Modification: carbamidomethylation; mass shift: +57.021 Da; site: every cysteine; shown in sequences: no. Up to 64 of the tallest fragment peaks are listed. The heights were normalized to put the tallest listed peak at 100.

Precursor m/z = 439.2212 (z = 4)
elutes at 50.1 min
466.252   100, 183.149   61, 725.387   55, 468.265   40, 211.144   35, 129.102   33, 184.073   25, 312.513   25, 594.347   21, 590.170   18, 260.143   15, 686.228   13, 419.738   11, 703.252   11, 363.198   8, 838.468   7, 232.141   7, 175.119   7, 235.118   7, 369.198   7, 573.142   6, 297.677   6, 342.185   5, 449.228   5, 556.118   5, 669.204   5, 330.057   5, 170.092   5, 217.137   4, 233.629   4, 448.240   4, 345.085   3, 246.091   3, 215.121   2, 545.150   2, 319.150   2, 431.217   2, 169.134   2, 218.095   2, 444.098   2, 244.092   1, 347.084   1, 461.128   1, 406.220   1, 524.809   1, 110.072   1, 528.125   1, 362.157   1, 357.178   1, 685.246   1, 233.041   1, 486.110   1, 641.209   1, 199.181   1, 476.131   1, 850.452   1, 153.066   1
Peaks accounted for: 175.119 (y1 +R), 232.141 (y2 +G), 369.198 (y3 +H), 466.252 (y4 +P), 233.629 (y4++), 594.347 (y5 +K), 297.677 (y5++), 725.387 (y6 +M), 363.198 (y6++), 838.468 (y7 +I), 419.738 (y7++), 468.265 (y8++ +P), 312.513 (y8+++), 524.809 (y9++ +L), 448.240 (y4-H2O), 449.228 (y4-NH3), 183.149 (internal-LP-CO), 211.144 (internal-LP), 235.118 (internal-PH), 244.092 (internal-NE), 260.143 (internal-MK), 342.185 (internal-PIM), 357.178 (internal-NEL), 110.072 (Imm-H)
Peptide matches:
1) (+42.01)-M(+15.99)CNELLPIMKPHGR [99%]
Formula: C74H124N22O21S3; Mass error: +4.7 ppm; Explained intensity: 73%; Source protein: Carbonyl reductase [NADPH] 3 (CBR3, O75828)

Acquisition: Sample species: Homo sapiens. Fragmentation | HCD.